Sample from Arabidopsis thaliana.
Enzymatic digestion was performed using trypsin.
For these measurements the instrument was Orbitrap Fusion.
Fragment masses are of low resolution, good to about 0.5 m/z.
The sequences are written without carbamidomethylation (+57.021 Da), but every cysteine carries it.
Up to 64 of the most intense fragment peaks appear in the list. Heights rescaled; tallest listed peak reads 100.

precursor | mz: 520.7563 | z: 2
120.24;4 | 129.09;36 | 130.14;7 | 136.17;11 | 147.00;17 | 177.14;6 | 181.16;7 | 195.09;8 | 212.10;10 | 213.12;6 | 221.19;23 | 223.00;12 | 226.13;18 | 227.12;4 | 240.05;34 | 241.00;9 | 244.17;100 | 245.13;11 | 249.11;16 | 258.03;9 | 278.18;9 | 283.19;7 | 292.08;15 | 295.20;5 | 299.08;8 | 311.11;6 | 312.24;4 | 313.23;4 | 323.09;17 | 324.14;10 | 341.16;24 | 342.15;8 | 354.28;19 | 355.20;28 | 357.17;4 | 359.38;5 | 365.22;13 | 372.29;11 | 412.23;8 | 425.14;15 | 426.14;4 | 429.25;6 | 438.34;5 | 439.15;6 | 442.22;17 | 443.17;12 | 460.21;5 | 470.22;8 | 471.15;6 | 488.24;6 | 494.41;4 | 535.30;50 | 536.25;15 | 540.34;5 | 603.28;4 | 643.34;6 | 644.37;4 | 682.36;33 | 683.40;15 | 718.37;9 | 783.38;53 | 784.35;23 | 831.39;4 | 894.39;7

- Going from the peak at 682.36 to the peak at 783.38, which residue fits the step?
  The residue mass of threonine (T) is 101.05, which matches the gap of 101.02.

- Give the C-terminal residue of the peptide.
  Lysine, written K.

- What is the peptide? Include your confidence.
  EQTFYQPK
Probability: 0.99

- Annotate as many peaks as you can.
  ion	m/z
y1	147.00
y2	244.17
y3	372.29
y4	535.30
y5	682.36
y6	783.38
b2	258.03
b7	894.39
y1-H2O	129.09
y2-H2O	226.13
y3-H2O	354.28
y3-NH3	355.20
b2-H2O	240.05
b3-H2O	341.16
b4-H2O	488.24
Y immonium	136.17
y4 M+1	536.25
y5 M+1	683.40
y6 M+1	784.35

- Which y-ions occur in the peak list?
  y1, y2, y3, y4, y5 and y6.

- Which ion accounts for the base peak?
  Identity of m/z 244.17: y2 - the last 2 residues (PK), charge 1+.

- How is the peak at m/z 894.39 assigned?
  m/z 894.39 represents b7, namely the first 7 residues (EQTFYQP), charge 1+.

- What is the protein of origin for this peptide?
  Pentatricopeptide repeat-containing protein At3g06430, chloroplastic (EMB2750, Q9SQU6), residues 116 to 123.